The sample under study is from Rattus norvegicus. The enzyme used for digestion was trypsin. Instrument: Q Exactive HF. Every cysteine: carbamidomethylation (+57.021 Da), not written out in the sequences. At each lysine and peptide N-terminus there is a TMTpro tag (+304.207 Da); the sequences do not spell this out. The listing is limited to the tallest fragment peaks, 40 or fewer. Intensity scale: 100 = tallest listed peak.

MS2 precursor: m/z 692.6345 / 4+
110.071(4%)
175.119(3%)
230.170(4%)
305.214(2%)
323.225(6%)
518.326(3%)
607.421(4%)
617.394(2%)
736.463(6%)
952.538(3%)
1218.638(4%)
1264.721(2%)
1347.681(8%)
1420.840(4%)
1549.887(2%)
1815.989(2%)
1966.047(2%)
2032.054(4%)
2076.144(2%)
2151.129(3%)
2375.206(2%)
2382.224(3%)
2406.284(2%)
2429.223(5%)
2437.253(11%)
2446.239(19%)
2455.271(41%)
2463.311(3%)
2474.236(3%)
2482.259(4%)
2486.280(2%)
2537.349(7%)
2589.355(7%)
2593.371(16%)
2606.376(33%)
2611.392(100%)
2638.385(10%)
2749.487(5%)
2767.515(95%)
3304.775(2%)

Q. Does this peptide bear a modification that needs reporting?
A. No, none to report.

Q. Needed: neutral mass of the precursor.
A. 2766.509 Da. Working: subtract the proton mass 1.00728 from the m/z, then multiply by 4.

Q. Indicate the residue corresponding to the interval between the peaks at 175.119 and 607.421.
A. The distance between the peaks is 432.302, which fits the residue mass of lysine (K) with a TMTpro tag, 432.302.

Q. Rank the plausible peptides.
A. GGVVNAAKDEHETDEKR 0.99

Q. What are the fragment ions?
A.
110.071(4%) imm H
175.119(3%) y1
230.170(4%) unassigned
305.214(2%) tag ion
323.225(6%) unassigned
518.326(3%) b3
607.421(4%) y2
617.394(2%) b4
736.463(6%) y3
952.538(3%) y5
1218.638(4%) y7
1264.721(2%) unassigned
1347.681(8%) y8
1420.840(4%) b9
1549.887(2%) b10
1815.989(2%) b12
1966.047(2%) y11
2032.054(4%) b14
2076.144(2%) unassigned
2151.129(3%) y13
2375.206(2%) unassigned
2382.224(3%) unassigned
2406.284(2%) y16
2429.223(5%) unassigned
2437.253(11%) unassigned
2446.239(19%) unassigned
2455.271(41%) unassigned
2463.311(3%) unassigned
2474.236(3%) unassigned
2482.259(4%) unassigned
2486.280(2%) unassigned
2537.349(7%) unassigned
2589.355(7%) unassigned
2593.371(16%) unassigned
2606.376(33%) unassigned
2611.392(100%) unassigned
2638.385(10%) unassigned
2749.487(5%) unassigned
2767.515(95%) parent
3304.775(2%) unassigned

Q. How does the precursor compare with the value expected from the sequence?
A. The theoretical m/z is 692.6343, which gives an error of +0.2 ppm.

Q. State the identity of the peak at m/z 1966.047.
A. m/z 1966.047 is labelled y11, which refers to the last 11 residues (AKDEHETDEKR), charge 1+.